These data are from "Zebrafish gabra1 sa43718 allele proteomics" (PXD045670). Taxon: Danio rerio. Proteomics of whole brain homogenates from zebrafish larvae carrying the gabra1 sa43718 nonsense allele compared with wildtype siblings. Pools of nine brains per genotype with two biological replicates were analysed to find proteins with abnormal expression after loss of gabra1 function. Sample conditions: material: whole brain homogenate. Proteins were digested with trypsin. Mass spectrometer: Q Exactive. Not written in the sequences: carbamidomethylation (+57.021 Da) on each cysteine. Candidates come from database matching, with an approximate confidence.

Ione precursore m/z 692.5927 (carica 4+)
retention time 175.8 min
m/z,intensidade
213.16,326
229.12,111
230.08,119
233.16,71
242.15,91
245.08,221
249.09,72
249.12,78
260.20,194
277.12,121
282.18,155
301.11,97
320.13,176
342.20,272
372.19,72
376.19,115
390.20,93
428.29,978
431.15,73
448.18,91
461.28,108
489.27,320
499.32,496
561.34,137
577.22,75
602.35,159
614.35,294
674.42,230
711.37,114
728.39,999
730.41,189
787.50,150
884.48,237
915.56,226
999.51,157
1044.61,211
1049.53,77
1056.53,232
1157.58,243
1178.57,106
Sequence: IVEFLQGFDEITAM(+15.99)TGDGVNDAPALK
Match confidence: probable
Modified residues: oxidation on M14 | Formula: C122H191N29O42S | Calculated mass: 2766.3422 Da | Share of listed intensity explained: 86% | Bond coverage: 16 of 25 | Precursor neutral mass: 2766.342 Da | Order not fixed by the main ion series: I1-V2, G7-D9, I11-M14, G18-V19, P23-A24, L25-K26
What each peak is: 213.16 = b2 | 229.12 = int VE | 230.08 = int ND | 242.15 = int LQ | 245.08 = int DE | 249.09 = int M(+15.99)T | 249.12 = int EF-CO | 260.20 = y2 | 277.12 = int EF | 282.18 = int PAL | 301.11 = int NDA | 320.13 = int GFD | 342.20 = b3 | 372.19 = int EFL-H2O | 376.19 = int VEF | 390.20 = int EFL | 428.29 = y4 | 448.18 = int QGFD | 461.28 = a4 | 489.27 = b4 | 499.32 = y5 | 602.35 = b5 | 614.35 = y6 | 711.37 = y7-NH3 | 728.39 = y7 | 730.41 = b6 | 884.48 = y9 | 999.51 = y10 | 1049.53 = b9 | 1056.53 = y11 | 1157.58 = y12 | 1178.57 = b10